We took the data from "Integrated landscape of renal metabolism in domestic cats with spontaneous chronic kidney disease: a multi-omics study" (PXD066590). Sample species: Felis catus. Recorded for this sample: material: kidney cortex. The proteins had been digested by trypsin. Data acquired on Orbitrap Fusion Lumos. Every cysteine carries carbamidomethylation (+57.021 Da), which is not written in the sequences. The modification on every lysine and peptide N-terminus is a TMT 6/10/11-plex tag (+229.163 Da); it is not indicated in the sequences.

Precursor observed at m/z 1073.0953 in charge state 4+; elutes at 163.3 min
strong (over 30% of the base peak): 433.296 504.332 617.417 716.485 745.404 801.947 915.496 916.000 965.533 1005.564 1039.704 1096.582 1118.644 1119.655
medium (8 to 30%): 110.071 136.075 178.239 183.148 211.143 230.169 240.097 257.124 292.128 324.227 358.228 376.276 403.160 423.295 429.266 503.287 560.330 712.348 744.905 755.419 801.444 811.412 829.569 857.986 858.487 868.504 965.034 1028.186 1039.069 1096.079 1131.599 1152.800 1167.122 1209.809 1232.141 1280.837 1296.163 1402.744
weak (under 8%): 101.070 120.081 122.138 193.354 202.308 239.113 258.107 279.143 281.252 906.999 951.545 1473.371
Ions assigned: y(1) = 376.276 | y(2) = 433.296 | y(3) = 504.332 | y(4) = 617.417 | y(5) = 716.485 | y(6) = 829.569 | y(8) = 1039.704 | y(10) = 1209.809 | y(11) = 1280.837 | b(1) = 358.228 | b(2) = 429.266 | b(5) = 755.419 | b(6) = 868.504 | b(7) = 1005.564 | b(7)(2+) = 503.287 | b(8) = 1118.644 | b(12)(2+) = 744.905 | b(13)(2+) = 801.444 | b(14)(2+) = 857.986 | b(15)(2+) = 915.496 | b(16)(2+) = 965.034 | b(18)(2+) = 1096.079 | b(19)(2+) = 1131.599 | b(20)(2+) = 1167.122 | int LP-CO = 183.148 | int LP = 211.143 | int EQ-H2O = 240.097 | int QQ = 257.124 | int EQ = 258.107 | int QY = 292.128 | int LPL = 324.227 | int PLIV = 423.295 | immonium Q = 101.070 | immonium H = 110.071 | immonium F = 120.081 | immonium Y = 136.075 | cleaved tag = 230.169 | b(12)(2+)+i = 745.404 | b(13)(2+)+i = 801.947 | b(14)(2+)+i = 858.487 | b(15)(2+)+i = 916.000 | b(16)(2+)+i = 965.533 | b(18)(2+)+i = 1096.582 | b(8)+i = 1119.655
Candidate sequences:
- QAPQTIHLPSGEILDVFDAAEQYQQAGLPLIVLAGK, probability 0.99
Modified residues: only the fixed ones | Elemental formula: C190[13C]8H316N46[15N]2O57 | Bond coverage: 23 of 35 | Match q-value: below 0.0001 | Source protein: Iron-responsive element-binding protein 1 (ACO1, A0ABI7X6T6) | Residues: 770-805